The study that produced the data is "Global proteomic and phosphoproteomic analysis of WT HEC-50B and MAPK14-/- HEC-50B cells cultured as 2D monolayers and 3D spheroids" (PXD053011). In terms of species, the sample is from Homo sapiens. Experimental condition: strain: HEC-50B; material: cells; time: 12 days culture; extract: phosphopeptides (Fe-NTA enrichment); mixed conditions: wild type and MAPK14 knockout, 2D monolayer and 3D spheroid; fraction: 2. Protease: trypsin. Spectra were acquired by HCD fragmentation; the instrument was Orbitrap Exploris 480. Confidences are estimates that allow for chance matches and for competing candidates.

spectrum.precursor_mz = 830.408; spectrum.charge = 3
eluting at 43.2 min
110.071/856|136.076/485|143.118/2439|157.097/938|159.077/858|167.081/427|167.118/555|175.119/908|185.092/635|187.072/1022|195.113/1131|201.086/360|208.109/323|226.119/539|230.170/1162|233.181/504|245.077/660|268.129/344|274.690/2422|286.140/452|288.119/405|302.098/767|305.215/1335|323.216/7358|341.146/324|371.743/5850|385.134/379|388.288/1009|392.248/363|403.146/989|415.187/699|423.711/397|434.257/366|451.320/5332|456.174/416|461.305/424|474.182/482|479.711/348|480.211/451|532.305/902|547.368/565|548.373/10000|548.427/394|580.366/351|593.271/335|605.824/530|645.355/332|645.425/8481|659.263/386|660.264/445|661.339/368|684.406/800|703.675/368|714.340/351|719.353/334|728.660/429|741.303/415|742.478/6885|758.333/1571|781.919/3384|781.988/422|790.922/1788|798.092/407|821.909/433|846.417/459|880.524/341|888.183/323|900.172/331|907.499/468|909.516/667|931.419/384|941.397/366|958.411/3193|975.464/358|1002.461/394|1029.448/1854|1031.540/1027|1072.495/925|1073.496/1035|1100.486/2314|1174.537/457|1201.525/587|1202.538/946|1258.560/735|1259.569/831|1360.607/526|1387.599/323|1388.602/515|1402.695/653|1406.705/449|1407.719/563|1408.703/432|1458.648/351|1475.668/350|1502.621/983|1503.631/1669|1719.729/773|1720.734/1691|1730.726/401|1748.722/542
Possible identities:
1. [+42.0106]-SDEREVAEAATGEDASSPPPK[+304.2071] (confidence 0.99)
Formula: C97[13C]7H166N26[15N]2O42
Share of listed intensity explained: 66%
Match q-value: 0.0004
Protein's organism: Homo sapiens
Stretches of unproven order: S1-D2, E3-E5, A15-S17
Peak annotations: y1 +K[+304.2071] 451.320; y2 +P 548.373; y2²⁺ 274.690; y3 +P 645.425; y3²⁺ 323.216; y4 +P 742.478; y4²⁺ 371.743; b2 +[+42.0106]-SD 245.077; b5 +ERE 659.263; b6 +V 758.333; b7²⁺ +A 415.187; b8 +E 958.411; b8²⁺ 479.711; b9 +A 1029.448; b10 +A 1100.486; b11 +T 1201.525; b12 +G 1258.560; b13 +E 1387.599; b14 +D 1502.621; y14-H2O²⁺ 821.909; b6-NH3 741.303; a10 1072.495; SP-CO internal 157.097; TG internal 159.077; SP-H2O internal 167.081; PP-CO internal 167.118; SP internal 185.092; GE internal 187.072; PP internal 195.113; AE internal 201.086; TGE internal 288.119; GED internal 302.098; TGED internal 403.146; whole tag 305.215; a10 iso1 1073.496; b12 iso1 1259.569; b13 iso1 1388.602; b14 iso1 1503.631